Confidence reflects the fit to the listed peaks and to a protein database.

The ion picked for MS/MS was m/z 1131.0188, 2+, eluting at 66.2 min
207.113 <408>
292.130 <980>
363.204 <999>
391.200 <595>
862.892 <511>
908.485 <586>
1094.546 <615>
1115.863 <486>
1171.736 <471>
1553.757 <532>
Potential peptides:
  YAGVFAENAEDADGKDVFNTK [weak]
Annotated peaks: y8 at 908.485, y10 +AD at 1094.546, b3 +YAG at 292.130, b4 +V at 391.200, a2 at 207.113, a4 at 363.204

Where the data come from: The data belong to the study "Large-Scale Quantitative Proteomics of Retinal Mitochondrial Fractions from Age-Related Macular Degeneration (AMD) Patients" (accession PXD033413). The sample is from Homo sapiens. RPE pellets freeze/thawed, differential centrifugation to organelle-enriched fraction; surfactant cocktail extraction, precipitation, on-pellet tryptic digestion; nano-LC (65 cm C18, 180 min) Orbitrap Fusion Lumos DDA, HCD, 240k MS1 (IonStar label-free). The sample: material: retinal pigment epithelium, organelle-enriched fraction; clinical group: early AMD (Minnesota Grading System stage 2). Proteins were cut into peptides with trypsin. Note that the instrument was Orbitrap Fusion Lumos.